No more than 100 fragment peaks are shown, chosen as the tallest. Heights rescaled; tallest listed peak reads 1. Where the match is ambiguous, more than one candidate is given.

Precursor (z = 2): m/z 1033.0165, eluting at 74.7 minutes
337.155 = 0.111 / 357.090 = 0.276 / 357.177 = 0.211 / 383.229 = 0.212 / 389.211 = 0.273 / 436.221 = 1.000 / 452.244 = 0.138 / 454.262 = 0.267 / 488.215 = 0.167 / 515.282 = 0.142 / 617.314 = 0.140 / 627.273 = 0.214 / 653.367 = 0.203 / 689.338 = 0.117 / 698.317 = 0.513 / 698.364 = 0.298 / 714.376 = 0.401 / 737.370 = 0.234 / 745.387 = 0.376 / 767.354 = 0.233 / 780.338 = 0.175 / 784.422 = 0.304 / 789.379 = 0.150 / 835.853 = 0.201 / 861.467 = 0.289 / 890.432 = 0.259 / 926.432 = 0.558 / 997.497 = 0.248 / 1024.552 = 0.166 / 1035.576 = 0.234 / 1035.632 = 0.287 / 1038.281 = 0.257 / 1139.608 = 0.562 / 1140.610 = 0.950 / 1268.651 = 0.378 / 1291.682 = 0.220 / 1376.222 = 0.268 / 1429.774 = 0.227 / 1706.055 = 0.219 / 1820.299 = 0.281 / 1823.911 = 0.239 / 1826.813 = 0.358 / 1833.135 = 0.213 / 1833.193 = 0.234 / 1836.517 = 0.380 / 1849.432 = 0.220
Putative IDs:
1. (+26.02)-YFVFDVEPPVGEATVGGQK 0.40
Precursor neutral mass: 2064.018 Da
Explained peaks:
y(4)	389.211
y(12)	1139.608
y(13)	1268.651
b(2)	337.155
b(3)	436.221
b(5)	698.317
b(7)	926.432
y(11)-H2O	1024.552
int VGEA	357.177

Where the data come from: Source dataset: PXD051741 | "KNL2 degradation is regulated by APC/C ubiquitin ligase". In terms of species, the sample is from Arabidopsis thaliana. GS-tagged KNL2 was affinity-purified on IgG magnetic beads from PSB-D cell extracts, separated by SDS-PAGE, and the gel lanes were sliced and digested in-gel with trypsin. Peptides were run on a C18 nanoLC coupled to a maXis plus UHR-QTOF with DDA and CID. The sample: extract: IgG bead affinity purification, in-gel tryptic digest. Proteins were digested with trypsin. Run on maXis.